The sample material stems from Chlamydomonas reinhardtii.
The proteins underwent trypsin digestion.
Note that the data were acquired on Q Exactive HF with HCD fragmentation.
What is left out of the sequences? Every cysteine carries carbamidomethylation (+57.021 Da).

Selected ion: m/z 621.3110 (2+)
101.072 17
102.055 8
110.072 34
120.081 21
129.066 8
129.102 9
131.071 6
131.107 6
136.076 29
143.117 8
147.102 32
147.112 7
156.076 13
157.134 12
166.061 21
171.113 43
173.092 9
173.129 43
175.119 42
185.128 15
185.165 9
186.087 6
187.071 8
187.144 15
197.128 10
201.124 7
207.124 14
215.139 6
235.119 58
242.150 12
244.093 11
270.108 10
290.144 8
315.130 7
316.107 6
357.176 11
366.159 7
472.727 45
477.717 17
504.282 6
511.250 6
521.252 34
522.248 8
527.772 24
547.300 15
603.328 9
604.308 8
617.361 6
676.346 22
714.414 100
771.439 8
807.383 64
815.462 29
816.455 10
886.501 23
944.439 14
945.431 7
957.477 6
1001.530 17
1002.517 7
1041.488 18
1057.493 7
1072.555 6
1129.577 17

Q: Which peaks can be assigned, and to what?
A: {"102.055": "imm. E", "110.072": "imm. H", "173.129": "a2", "175.119": "y1", "201.124": "b2", "366.159": "int. PHM", "472.727": "y8++", "521.252": "y9++", "547.300": "y5", "676.346": "y6", "807.383": "y7", "944.439": "y8", "1041.488": "y9"}

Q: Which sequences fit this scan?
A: SLPHMELAGMR (prob. 0.99)
Likely co-fragmented peptide: LGADATPLTIDR, 2+, precursor 621.84. Ions: b2 171.113, b3 242.150, y2 290.144, b4 357.176, y5 617.361, y6 714.414, y7 815.462, y8 886.501, y9 1001.530